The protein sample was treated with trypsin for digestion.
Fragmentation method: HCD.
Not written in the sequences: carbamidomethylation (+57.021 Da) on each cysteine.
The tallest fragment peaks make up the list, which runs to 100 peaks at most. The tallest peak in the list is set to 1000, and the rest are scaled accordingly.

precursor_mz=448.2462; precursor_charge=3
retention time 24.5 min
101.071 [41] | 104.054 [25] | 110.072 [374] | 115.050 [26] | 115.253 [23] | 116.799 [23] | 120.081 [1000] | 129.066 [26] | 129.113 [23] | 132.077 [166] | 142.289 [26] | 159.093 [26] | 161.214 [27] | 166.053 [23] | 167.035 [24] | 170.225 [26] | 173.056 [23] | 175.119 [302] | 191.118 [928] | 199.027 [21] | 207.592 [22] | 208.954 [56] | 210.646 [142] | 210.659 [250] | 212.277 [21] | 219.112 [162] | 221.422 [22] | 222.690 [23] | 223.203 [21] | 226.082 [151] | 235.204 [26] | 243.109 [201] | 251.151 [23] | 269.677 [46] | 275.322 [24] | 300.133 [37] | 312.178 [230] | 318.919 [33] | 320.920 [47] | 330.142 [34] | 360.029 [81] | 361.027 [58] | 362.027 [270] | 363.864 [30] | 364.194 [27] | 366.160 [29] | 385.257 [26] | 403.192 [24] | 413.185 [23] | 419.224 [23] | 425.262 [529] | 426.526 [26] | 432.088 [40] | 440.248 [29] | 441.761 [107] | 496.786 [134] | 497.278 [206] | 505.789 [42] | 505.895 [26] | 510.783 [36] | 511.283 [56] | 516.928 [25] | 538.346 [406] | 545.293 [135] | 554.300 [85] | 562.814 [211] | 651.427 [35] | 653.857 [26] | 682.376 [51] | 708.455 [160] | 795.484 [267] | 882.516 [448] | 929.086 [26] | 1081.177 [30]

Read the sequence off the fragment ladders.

Precursor m/z = 448.2462, charge = 3+, neutral mass = 1341.717 Da.

The y-ion series, read from the C-terminus, with a start of 19.018 (water plus a proton):
y1 175.119: +156.101 = R
y2 312.178: +137.059 = H
y3 425.262: +113.084 = L/I
y4 538.346: +113.084 = L/I
y5 651.427: +113.081 = L/I
y6 708.455: +57.028 = G
y7 795.484: +87.029 = S
y8 882.516: +87.032 = S
Step from the final y ion to the whole peptide (MH+): 460.21 = an unresolved gap

Combined: <gap 460.21>SSGLLLHR. These steps give only the mass of each gap. Mass does not tell L from I, so L stands for either.

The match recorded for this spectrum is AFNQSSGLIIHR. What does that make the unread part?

- AFNQ: calculated 460.207, observed 460.21
The peptide's calculated mass is 1341.715 Da.

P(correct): 99%
Fragment assignments: 101.07 [immonium Q] | 110.07 [immonium H] | 120.08 [immonium F] | 129.11 [immonium R] | 175.12 [y1] | 191.12 [a2] | 219.11 [b2] | 243.11 [internal NQ] | 251.15 [internal IH] | 269.68 [y4++] | 312.18 [y2] | 330.14 [internal NQS] | 425.26 [y3] | 441.76 [y8++] | 496.79 [y9-H2O++] | 497.28 [y9-NH3++] | 505.79 [y9++] | 538.35 [y4] | 554.30 [y10-NH3++] | 562.81 [y10++] | 651.43 [y5] | 708.46 [y6] | 795.48 [y7] | 882.52 [y8]